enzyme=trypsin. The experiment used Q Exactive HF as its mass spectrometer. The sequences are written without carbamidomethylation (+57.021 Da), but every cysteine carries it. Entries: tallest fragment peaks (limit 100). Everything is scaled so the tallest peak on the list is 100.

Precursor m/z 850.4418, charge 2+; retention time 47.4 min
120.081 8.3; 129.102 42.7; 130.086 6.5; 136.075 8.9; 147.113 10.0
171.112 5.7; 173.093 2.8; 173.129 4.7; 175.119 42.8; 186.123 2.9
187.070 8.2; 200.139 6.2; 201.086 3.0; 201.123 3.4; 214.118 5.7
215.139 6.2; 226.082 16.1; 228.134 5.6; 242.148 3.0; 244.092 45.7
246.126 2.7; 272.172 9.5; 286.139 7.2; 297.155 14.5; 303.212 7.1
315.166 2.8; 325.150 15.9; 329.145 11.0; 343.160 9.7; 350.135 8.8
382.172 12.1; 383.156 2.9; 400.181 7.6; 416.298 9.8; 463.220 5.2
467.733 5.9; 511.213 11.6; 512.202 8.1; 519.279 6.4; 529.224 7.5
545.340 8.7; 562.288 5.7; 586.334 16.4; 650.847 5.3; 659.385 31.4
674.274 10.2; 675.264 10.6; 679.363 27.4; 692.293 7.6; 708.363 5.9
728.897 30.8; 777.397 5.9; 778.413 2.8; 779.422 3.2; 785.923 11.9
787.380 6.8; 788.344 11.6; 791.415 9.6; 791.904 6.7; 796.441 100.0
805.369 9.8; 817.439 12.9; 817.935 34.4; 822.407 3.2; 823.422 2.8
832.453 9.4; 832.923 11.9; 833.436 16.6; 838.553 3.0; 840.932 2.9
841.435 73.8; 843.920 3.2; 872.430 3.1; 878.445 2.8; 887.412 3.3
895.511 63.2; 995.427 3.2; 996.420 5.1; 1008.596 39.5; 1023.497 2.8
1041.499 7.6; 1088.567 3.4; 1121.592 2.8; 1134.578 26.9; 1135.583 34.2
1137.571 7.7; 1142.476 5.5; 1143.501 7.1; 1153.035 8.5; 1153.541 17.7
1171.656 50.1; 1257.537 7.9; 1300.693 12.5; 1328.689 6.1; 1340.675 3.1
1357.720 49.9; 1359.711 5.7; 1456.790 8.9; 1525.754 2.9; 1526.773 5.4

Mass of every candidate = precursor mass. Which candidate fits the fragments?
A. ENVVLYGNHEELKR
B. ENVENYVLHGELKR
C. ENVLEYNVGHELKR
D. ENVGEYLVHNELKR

Candidate D. Matched b and y ions by option: 12 for A, 12 for B, 12 for C and 25 for D.

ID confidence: very high, 99%
Annotated peaks:
m/z 175.119: y1
m/z 303.212: y2
m/z 416.298: y3
m/z 545.340: y4
m/z 659.385: y5
m/z 796.441: y6
m/z 895.511: y7
m/z 1008.596: y8
m/z 1171.656: y9
m/z 586.334: y9^2
m/z 1300.693: y10
m/z 650.847: y10^2
m/z 1357.720: y11
m/z 679.363: y11^2
m/z 1456.790: y12
m/z 728.897: y12^2
m/z 785.923: y13^2
m/z 244.092: b2
m/z 343.160: b3
m/z 400.181: b4
m/z 529.224: b5
m/z 692.293: b6
m/z 805.369: b7
m/z 1041.499: b9
m/z 1525.754: b13
m/z 779.422: y6-NH3
m/z 226.082: b2-H2O
m/z 325.150: b3-H2O
m/z 382.172: b4-H2O
m/z 383.156: b4-NH3
m/z 511.213: b5-H2O
m/z 512.202: b5-NH3
m/z 674.274: b6-H2O
m/z 675.264: b6-NH3
m/z 788.344: b7-NH3
m/z 887.412: b8-NH3
m/z 1023.497: b9-H2O
m/z 315.166: a3
m/z 841.435: precursor-H2O^2
m/z 186.123: int NV-CO
m/z 187.070: int GE
m/z 214.118: int NV
m/z 286.139: int VGE
m/z 350.135: int GEY
m/z 463.220: int GEYL
m/z 136.075: immonium Y